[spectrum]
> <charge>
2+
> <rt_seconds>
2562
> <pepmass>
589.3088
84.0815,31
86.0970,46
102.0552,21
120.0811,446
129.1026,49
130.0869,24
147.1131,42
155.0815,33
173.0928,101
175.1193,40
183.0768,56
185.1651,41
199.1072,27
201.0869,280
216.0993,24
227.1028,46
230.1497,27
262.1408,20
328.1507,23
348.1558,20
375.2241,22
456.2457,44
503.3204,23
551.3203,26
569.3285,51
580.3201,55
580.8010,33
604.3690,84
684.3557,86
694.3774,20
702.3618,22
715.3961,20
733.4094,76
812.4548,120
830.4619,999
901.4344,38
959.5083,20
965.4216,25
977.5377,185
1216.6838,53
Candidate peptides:
1) EAFPETKLDK | 99%
PTMs: none
Formula: C53H84N12O18
Calculated monoisotopic mass: 1176.6027 Da
Precursor mass error: +0.3 ppm
Bond coverage: 8 of 9
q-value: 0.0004
Protein match: ATP synthase peripheral stalk subunit d, mitochondrial (ATP5PD, O75947)
Taxon: Homo sapiens
Residues the ladder does not order: E1-A2
Explained peaks:
ion	m/z
y7	830.4619
Imm-F	120.0811
b2	201.0869
y8	977.5377
y7-H2O	812.4548
a2	173.0928
int(PETKLD)	684.3557
y5	604.3690
y6	733.4094
b2-H2O	183.0768
int(PETKL)	569.3285
y1-H2O	129.1026
Imm-L/I	86.0970
int(PE)	227.1028
int(PETK)	456.2457
y1	147.1131
precursor-NH3^2+	580.8010
Imm-K-NH3	84.0815
int(TK)	230.1497
int(PE-CO)	199.1072
y1-NH3	130.0869
int(PET)	328.1507
y4	503.3204
y3	375.2241
a1	102.0552
y6-H2O	715.3961
y2	262.1408
b3	348.1558

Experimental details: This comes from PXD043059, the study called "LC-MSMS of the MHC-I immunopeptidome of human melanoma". The sample was prepared from Homo sapiens. Recorded for this sample: extract: MHC class I immunoprecipitated peptides. No enzymatic digestion preceded the measurement of these peptides. The mass spectrometer was orbitrap.